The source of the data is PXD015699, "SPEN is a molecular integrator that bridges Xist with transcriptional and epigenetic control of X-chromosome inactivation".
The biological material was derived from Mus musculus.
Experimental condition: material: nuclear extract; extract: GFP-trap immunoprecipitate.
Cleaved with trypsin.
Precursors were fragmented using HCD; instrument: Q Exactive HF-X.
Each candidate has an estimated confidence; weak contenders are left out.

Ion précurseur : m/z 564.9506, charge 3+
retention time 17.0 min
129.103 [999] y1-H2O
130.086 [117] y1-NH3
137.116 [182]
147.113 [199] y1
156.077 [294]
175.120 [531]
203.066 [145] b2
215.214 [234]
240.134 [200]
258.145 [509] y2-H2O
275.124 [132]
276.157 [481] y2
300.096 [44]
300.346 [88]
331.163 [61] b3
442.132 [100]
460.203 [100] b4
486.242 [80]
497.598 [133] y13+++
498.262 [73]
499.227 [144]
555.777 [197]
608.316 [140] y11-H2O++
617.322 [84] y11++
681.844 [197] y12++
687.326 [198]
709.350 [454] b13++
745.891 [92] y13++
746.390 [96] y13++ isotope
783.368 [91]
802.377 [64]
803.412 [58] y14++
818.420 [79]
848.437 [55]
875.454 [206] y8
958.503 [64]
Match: SDKETEKGASRIDEK
Probability: 99%
Modifications: none; Molecular formula: C68H117N21O29; Error: -1.6 ppm; Backbone bonds with an ion: 7 of 14; Observed mass: 1691.830 Da; Residues whose order the peaks leave open: T5-K7, G8-D13